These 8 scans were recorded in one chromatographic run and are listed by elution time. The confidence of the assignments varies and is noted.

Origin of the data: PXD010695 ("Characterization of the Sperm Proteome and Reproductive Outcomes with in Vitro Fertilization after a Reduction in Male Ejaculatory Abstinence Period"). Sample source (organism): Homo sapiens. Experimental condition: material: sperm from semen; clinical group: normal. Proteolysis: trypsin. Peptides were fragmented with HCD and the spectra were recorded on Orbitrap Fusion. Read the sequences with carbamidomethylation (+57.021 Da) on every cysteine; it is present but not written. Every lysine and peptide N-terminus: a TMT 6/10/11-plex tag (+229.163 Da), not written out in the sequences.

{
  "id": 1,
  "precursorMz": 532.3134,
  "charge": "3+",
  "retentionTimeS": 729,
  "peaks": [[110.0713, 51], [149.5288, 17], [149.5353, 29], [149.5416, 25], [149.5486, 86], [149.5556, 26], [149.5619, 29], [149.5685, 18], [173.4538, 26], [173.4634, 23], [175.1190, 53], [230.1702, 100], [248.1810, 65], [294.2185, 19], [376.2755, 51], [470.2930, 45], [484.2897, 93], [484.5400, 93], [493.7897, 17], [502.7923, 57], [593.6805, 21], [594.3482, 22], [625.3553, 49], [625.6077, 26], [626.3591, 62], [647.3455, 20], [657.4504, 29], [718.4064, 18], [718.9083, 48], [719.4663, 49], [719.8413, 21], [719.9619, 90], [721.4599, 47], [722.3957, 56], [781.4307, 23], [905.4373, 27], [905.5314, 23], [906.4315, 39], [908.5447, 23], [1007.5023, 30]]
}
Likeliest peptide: unassigned
Measured neutral mass: 1593.918 Da

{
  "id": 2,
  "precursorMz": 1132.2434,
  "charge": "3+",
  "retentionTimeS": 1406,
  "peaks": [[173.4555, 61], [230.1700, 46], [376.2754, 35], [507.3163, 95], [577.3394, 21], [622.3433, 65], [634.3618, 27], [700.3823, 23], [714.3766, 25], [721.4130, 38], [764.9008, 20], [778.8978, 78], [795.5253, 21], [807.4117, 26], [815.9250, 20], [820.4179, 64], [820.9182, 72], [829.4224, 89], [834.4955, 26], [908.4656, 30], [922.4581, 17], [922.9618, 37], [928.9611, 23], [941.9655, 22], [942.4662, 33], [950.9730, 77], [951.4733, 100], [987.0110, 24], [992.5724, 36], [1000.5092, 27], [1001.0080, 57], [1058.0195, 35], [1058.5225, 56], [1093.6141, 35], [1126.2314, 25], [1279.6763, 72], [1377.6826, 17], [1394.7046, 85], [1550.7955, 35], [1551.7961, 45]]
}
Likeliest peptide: AKHTQENCETWGVN(deam)GETGTLVDMK as its M+1 isotope
Match confidence: 0.90
Matched intensity: 87% | Cleavages seen: 17 of 23 | Measured neutral mass: 3393.708 Da (M+1 peak)
Identified fragments: 376.2754 -> y1+ +K, 507.3163 -> y2+ +M, 622.3433 -> y3+ +D, 721.4130 -> y4+ +V, 834.4955 -> y5+ +L, 992.5724 -> y7+ +GT, 1093.6141 -> y8+ +T, 1279.6763 -> y10+ +GE, 1394.7046 -> y11+ +N(deam), 1550.7955 -> y13+ +GV, 795.5253 -> b3+ +AKH, 577.3394 -> b6++ +TQE, 634.3618 -> b7++ +N, 714.3766 -> b8++ +C, 778.8978 -> b9++ +E, 829.4224 -> b10++ +T, 922.4581 -> b11++ +W, 950.9730 -> b12++ +G, 1000.5092 -> b13++ +V, 1058.0195 -> b14++ +N(deam), 1377.6826 -> y11-NH3+, 820.4179 -> b10-H2O++, 941.9655 -> b12-H2O++, 942.4662 -> b12-NH3++, 1126.2314 -> prec-NH3+++, 230.1700 -> whole tag, 820.9182 -> b10-H2O++ isotope, 922.9618 -> b11++ isotope, 951.4733 -> b12++ isotope, 1001.0080 -> b13++ isotope, 1058.5225 -> b14++ isotope, 1551.7961 -> y13+ isotope

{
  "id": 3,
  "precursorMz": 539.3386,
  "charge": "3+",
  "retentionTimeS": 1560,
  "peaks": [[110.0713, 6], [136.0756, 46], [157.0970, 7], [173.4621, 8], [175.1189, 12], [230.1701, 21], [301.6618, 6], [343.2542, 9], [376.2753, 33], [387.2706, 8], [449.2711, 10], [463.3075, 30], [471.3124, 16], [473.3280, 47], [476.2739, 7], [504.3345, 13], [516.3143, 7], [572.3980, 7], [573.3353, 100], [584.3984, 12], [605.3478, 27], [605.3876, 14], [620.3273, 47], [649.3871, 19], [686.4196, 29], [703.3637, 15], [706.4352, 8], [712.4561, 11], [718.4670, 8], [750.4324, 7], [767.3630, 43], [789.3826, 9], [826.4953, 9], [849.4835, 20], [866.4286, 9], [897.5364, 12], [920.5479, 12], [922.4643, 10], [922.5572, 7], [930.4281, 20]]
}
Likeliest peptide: LQLQNALTQK as its M+1 isotope
Match confidence: 0.99
Matched intensity: 21% | Cleavages seen: 9 of 9 | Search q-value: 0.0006 | Measured neutral mass: 1614.994 Da (M+1 peak)
Identified fragments: 376.2753 -> y1+ +K, 504.3345 -> y2+ +Q, 605.3876 -> y3+ +T, 718.4670 -> y4+ +L, 343.2542 -> b1+ +L, 471.3124 -> b2+ +Q, 584.3984 -> b3+ +L, 712.4561 -> b4+ +Q, 826.4953 -> b5+ +N, 897.5364 -> b6+ +A, 230.1701 -> whole tag

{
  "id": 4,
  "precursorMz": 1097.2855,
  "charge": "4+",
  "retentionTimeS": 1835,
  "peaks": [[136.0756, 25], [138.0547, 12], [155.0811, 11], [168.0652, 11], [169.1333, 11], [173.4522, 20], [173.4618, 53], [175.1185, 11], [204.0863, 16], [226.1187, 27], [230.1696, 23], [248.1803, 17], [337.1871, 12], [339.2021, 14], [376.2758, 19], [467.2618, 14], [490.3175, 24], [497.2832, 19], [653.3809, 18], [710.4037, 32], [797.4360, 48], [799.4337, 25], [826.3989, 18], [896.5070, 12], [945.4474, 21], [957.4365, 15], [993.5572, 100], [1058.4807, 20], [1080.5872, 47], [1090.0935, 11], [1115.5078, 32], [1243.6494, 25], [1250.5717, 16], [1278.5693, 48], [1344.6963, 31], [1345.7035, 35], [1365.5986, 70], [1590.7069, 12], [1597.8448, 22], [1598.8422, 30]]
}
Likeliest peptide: FTTSCMTGYSPQLQGLSSGGSGSYSP(ox)GVTYSPVSGYNK as its M+2 isotope
Match confidence: 0.70
Not ruled out: FTTSCMTGYSP(ox)QLQGLSSGGSGSYSPGVTYSPVSGYNK as its M+2 isotope, 0.20
Positional isomers that this scan does not fully resolve.
Measured neutral mass: 4385.113 Da (M+2 peak)
Identified fragments for the first candidate: 376.2758 -> y1+ +K, 490.3175 -> y2+ +N, 653.3809 -> y3+ +Y, 710.4037 -> y4+ +G, 797.4360 -> y5+ +S, 896.5070 -> y6+ +V, 993.5572 -> y7+ +P, 497.2832 -> y7++, 1080.5872 -> y8+ +S, 1243.6494 -> y9+ +Y, 1344.6963 -> y10+ +T, 826.3989 -> b5+, 957.4365 -> b6+ +M, 1058.4807 -> b7+ +T, 1115.5078 -> b8+ +G, 1278.5693 -> b9+ +Y, 1365.5986 -> b10+ +S, 1590.7069 -> b12+ +PQ, 1250.5717 -> a9+, 226.1187 -> internal-PQ, 339.2021 -> internal-PQL, 467.2618 -> internal-PQLQ, 136.0756 -> imm Y, 230.1696 -> whole tag, 1345.7035 -> y10+ isotope

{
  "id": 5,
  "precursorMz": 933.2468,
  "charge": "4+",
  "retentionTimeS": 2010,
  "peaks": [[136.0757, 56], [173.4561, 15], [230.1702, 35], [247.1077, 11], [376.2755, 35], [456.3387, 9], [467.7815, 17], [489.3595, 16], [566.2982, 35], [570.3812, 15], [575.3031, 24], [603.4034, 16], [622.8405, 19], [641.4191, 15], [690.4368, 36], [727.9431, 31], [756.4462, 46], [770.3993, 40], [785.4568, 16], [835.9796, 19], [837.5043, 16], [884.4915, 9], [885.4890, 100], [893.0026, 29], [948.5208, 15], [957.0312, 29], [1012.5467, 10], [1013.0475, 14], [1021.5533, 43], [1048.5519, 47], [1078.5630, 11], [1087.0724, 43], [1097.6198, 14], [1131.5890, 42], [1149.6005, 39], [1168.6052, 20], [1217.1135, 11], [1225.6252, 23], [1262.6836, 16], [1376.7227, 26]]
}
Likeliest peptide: LLNADEYTLNYM(ox)EQNTDKYPFSNLK as its M+2 isotope
Match confidence: 0.90
Matched intensity: 76% | Cleavages seen: 22 of 24 | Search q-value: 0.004 | Measured neutral mass: 3728.958 Da (M+2 peak)
Identified fragments: 376.2755 -> y1+ +K, 489.3595 -> y2+ +L, 603.4034 -> y3+ +N, 690.4368 -> y4+ +S, 837.5043 -> y5+ +F, 467.7815 -> y6++ +P, 1097.6198 -> y7+ +Y, 727.9431 -> y8++ +K, 785.4568 -> y9++ +D, 835.9796 -> y10++ +T, 893.0026 -> y11++ +N, 957.0312 -> y12++ +Q, 1021.5533 -> y13++ +E, 456.3387 -> b2+ +LL, 570.3812 -> b3+ +N, 641.4191 -> b4+ +A, 756.4462 -> b5+ +D, 885.4890 -> b6+ +E, 1048.5519 -> b7+ +Y, 1149.6005 -> b8+ +T, 1262.6836 -> b9+ +L, 1376.7227 -> b10+ +N, 884.4915 -> y11-NH3++, 948.5208 -> y12-NH3++, 1012.5467 -> y13-H2O++, 1013.0475 -> y13-NH3++, 1131.5890 -> b8-H2O+, 136.0757 -> imm Y, 230.1702 -> whole tag

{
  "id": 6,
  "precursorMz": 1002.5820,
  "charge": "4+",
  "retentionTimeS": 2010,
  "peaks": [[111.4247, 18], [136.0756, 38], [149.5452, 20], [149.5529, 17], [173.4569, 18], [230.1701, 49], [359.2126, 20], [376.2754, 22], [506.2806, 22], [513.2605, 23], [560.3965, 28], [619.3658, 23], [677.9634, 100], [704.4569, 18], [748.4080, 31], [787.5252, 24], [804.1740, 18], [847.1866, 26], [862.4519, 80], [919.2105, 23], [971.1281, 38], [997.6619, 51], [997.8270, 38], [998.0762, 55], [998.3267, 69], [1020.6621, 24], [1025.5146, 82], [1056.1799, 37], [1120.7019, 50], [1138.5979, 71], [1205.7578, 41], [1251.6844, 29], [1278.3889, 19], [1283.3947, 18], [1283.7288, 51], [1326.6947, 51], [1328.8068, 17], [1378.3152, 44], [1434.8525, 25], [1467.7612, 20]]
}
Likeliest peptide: EFLENYLLTDEGLEAVNKDKPLGAVALK as its M+1 isotope
Match confidence: 0.99
Matched intensity: 86% | Cleavages seen: 19 of 27 | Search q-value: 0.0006 | Measured neutral mass: 4006.299 Da (M+1 peak)
Identified fragments: 376.2754 -> y1+ +K, 560.3965 -> y3+ +AL, 787.5252 -> y6+ +GAV, 997.6619 -> y8+ +PL, 677.9634 -> y9++ +K, 971.1281 -> y12++ +NKD, 1020.6621 -> y13++ +V, 1056.1799 -> y14++ +A, 704.4569 -> y14+++, 1120.7019 -> y15++ +E, 1205.7578 -> y17++ +GL, 804.1740 -> y17+++, 847.1866 -> y18+++ +E, 1378.3152 -> y20++ +TD, 919.2105 -> y20+++, 1434.8525 -> y21++ +L, 359.2126 -> b1+ +E, 506.2806 -> b2+ +F, 619.3658 -> b3+ +L, 748.4080 -> b4+ +E, 862.4519 -> b5+ +N, 1025.5146 -> b6+ +Y, 1138.5979 -> b7+ +L, 1251.6844 -> b8+ +L, 1467.7612 -> b10+ +TD, 1326.6947 -> b19++, 997.8270 -> prec-H2O++++, 998.0762 -> prec-NH3++++, 136.0756 -> imm Y, 230.1701 -> whole tag, 998.3267 -> prec-NH3++++ isotope

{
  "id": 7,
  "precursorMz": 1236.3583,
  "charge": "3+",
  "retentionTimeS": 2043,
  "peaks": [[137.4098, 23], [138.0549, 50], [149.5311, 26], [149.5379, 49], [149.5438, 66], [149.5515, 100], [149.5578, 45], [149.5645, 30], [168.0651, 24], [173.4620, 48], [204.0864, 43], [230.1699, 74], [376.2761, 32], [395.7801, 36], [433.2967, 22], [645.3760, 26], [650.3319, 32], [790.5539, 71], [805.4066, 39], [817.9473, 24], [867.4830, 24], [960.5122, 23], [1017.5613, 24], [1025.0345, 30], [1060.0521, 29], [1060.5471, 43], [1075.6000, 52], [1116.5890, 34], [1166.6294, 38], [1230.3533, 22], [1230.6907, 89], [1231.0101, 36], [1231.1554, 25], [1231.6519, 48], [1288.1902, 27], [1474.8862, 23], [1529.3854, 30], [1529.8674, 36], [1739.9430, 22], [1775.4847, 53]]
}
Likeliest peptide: SGFEPASLKEEVGEEAIVELVEN(deam)GKK as its M+1 isotope
Match confidence: 0.60
Not ruled out: another sequence or form, 0.40
Measured neutral mass: 3706.053 Da (M+1 peak)
Identified fragments: 376.2761 -> y1+ +K, 790.5539 -> y3+ +GK, 395.7801 -> y3++, 1474.8862 -> y9+, 650.3319 -> b4+, 1060.0521 -> b16++, 1116.5890 -> b17++ +I, 1230.3533 -> prec-NH3+++, 230.1699 -> whole tag, 1060.5471 -> b16++ isotope, 1230.6907 -> prec-NH3+++ isotope

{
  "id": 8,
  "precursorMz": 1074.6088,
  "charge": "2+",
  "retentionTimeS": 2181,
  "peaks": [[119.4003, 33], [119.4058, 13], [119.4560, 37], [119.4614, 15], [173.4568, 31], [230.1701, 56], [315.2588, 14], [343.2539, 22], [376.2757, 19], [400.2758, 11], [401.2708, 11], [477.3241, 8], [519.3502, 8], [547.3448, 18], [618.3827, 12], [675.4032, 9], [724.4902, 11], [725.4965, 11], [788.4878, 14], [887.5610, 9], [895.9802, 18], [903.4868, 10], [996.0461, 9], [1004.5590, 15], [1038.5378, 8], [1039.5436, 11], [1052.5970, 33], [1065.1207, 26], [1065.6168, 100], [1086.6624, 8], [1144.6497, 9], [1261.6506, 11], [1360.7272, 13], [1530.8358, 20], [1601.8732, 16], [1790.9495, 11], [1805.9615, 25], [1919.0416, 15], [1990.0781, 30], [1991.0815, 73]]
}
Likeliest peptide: none found
Measured neutral mass: 2147.203 Da